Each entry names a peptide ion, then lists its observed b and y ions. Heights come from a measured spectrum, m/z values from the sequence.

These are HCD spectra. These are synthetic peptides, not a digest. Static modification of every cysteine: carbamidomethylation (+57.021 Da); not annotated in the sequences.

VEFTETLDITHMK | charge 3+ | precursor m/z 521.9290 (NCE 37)
{147.11, 20} "y1+"
{229.12, 75} "b2+"
{258.63, 2} "y4++"
{278.15, 26} "y2+"
{315.18, 2} "y5++"
{372.69, 10} "y6++"
{376.19, 7} "b3+"
{415.21, 51} "y3+"
{429.23, 3} "y7++"
{477.23, 2} "b4+"
{479.75, 3} "y8++"
{516.26, 62} "y4+"
{606.28, 2} "b5+"
{629.34, 36} "y5+"
{707.32, 2} "b6+"
{744.37, 100} "y6+"
{857.45, 35} "y7+"
{958.50, 45} "y8+"
{1087.55, 23} "y9+"
{1188.59, 11} "y10+"

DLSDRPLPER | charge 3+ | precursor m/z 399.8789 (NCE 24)
{175.12, 3} "y1+"
{229.12, 4} "b2+"
{384.23, 7} "y6++"
{401.21, 6} "y3+"
{441.74, 5} "y7++"
{485.26, 100} "y8++"
{541.80, 2} "y9++"
{611.35, 2} "y5+"

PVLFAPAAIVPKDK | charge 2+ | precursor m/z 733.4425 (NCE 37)
{147.11, 4} "y1+"
{197.13, 75} "b2+"
{262.14, 17} "y2+"
{310.21, 42} "b3+"
{390.23, 4} "y3+"
{457.28, 12} "b4+"
{469.79, 3} "y9++"
{487.29, 100} "y4+"
{528.32, 7} "b5+"
{586.36, 17} "y5+"
{696.41, 2} "b7+"
{699.44, 4} "y6+"
{767.45, 2} "b8+"
{770.48, 4} "y7+"
{841.51, 4} "y8+"
{938.57, 29} "y9+"
{1009.60, 9} "y10+"
{1156.67, 7} "y11+"
{1269.76, 6} "y12+"

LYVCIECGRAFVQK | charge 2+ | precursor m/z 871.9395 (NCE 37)
{147.11, 14} "y1+"
{275.17, 11} "y2+"
{277.15, 100} "b2+"
{374.24, 6} "y3+"
{376.22, 13} "b3+"
{521.31, 3} "y4+"
{536.25, 6} "b4+"
{592.35, 4} "y5+"
{684.33, 7} "y11++"
{733.87, 4} "y12++"
{805.47, 12} "y7+"
{965.50, 26} "y8+"
{1094.54, 57} "y9+"
{1151.53, 4} "b9+"
{1207.63, 36} "y10+"
{1222.57, 8} "b10+"
{1367.66, 55} "y11+"
{1369.64, 7} "b11+"
{1466.72, 24} "y12+"
{1468.71, 5} "b12+"

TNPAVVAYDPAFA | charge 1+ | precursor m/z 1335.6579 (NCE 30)
{216.10, 10} "b2+"
{237.12, 21} "y2+"
{384.19, 50} "b4+"
{405.21, 100} "y4+"
{483.26, 70} "b5+"
{520.24, 14} "y5+"
{582.32, 71} "b6+"
{653.36, 45} "b7+"
{816.43, 17} "b8+"
{853.41, 9} "y8+"
{931.45, 14} "b9+"

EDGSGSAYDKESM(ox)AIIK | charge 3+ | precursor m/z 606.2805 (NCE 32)
{147.11, 46} "y1+"
{245.08, 16} "b2+"
{260.20, 48} "y2+"
{302.10, 2} "b3+"
{444.32, 10} "y4+"
{468.27, 16} "y8++"
{525.78, 30} "y9++"
{591.35, 3} "y5+"
{607.31, 63} "y10++"
{642.83, 44} "y11++"
{678.39, 21} "y6+"
{686.34, 51} "y12++"
{714.86, 100} "y13++"
{758.37, 21} "y14++"
{786.88, 34} "y15++"
{807.43, 29} "y7+"
{844.40, 10} "y16++"
{935.52, 13} "y8+"
{1050.55, 17} "y9+"
{1213.61, 4} "y10+"

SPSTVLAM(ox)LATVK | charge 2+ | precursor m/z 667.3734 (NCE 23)
{147.11, 19} "y1+"
{185.09, 20} "b2+"
{246.18, 12} "y2+"
{272.12, 10} "b3+"
{347.23, 57} "y3+"
{373.17, 21} "b4+"
{418.27, 17} "y4+"
{431.76, 1} "y8++"
{472.24, 53} "b5+"
{481.29, 5} "y9++"
{531.35, 9} "y5+"
{575.33, 13} "y11++"
{585.32, 37} "b6+"
{623.86, 26} "y12++"
{656.36, 14} "b7+"
{678.39, 25} "y6+"
{749.42, 71} "y7+"
{803.40, 4} "b8+"
{862.51, 100} "y8+"
{916.48, 8} "b9+"
{961.58, 29} "y9+"
{987.52, 23} "b10+"
{1062.62, 14} "y10+"
{1088.57, 4} "b11+"
{1149.65, 17} "y11+"
{1187.63, 3} "b12+"